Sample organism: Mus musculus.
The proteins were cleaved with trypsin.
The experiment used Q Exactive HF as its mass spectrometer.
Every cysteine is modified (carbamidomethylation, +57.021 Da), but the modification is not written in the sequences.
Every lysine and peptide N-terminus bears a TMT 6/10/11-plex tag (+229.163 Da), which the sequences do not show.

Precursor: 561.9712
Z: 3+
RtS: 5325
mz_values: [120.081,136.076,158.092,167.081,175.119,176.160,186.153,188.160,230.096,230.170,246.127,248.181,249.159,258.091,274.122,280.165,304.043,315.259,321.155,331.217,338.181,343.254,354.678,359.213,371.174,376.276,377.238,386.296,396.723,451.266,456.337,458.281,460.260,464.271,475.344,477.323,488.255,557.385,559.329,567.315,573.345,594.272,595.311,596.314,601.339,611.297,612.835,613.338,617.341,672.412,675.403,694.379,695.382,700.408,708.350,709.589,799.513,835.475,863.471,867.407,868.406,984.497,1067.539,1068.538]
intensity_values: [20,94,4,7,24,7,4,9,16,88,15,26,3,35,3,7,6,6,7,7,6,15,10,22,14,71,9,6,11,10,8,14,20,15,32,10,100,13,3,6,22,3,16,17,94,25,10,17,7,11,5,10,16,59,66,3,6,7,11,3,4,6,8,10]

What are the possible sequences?
EEIVYLPCIYR - secure, 99%

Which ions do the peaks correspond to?
175.12	y1
338.18	y2
451.27	y3
611.30	y4
708.35	y5
354.68	y5^2+
984.50	y7
359.21	b1
488.26	b2
601.34	b3
700.41	b4
863.47	b5
158.09	y1-NH3
321.16	y2-NH3
594.27	y4-NH3
331.22	a1
460.26	a2
573.35	a3
672.41	a4
835.48	a5
230.10	int(PC-CO)
246.13	int(CI-CO)
258.09	int(PC)
274.12	int(CI)
371.17	int(LPC)
136.08	immonium Y
230.17	cleaved tag

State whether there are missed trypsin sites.
None.

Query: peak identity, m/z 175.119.
The signal at m/z 175.119 corresponds to y1, namely the last residue (R), charge 1+.

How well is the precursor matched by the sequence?
The calculated m/z equals 561.9708; accordingly, the error equals +0.8 ppm.

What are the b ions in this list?
b1, b2, b3, b4 and b5.